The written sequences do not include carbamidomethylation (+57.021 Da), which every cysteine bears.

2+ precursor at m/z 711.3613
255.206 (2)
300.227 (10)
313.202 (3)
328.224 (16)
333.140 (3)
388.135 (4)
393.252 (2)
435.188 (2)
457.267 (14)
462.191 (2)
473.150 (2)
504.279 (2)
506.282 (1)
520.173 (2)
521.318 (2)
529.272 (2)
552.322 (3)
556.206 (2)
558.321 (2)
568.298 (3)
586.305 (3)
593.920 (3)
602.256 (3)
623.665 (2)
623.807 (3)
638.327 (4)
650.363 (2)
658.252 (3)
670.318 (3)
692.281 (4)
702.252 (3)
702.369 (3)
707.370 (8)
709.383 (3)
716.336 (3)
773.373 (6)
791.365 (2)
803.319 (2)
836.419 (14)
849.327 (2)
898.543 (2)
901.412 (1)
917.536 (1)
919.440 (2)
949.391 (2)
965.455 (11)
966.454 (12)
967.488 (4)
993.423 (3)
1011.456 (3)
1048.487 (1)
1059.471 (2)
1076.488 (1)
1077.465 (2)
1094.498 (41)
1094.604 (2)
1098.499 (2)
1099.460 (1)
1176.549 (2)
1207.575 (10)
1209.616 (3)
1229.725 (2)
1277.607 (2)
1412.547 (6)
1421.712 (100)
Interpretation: K[hydroxyisobutyryl]LEEEGEQFVK (0.90)
Mods: hydroxyisobutyrylation on K1; Chemical formula: C63H100N14O23; Mass error: -0.4 ppm; Matched intensity: 72%; Protein: Sterol carrier protein 2 (Scp2, P32020); Position in protein: 443-453; Neutral mass: 1420.708 Da
Fragment matches:
1421.71  prec
1094.50  y9
328.22  b2
457.27  b3
836.42  y7
966.45  y8 isotope
965.46  y8
300.23  a2
1207.58  y10
707.37  y6
388.14  int(EEE)
1011.46  b8-H2O
586.31  b4
568.30  b4-H2O
702.37  prec-H2O++
521.32  y4
393.25  y3
504.28  y4-NH3
1077.47  y9-NH3
650.36  y5
1176.55  b9
901.41  b7
1076.49  y9-H2O

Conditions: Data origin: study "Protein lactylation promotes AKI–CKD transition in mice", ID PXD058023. Sampled organism(s): Mus musculus. The sample: material: kidney. Proteins were proteolysed with trypsin. Measured on timsTOF Pro. Fragments with a clear isotope pattern were recalculated as singly charged ions.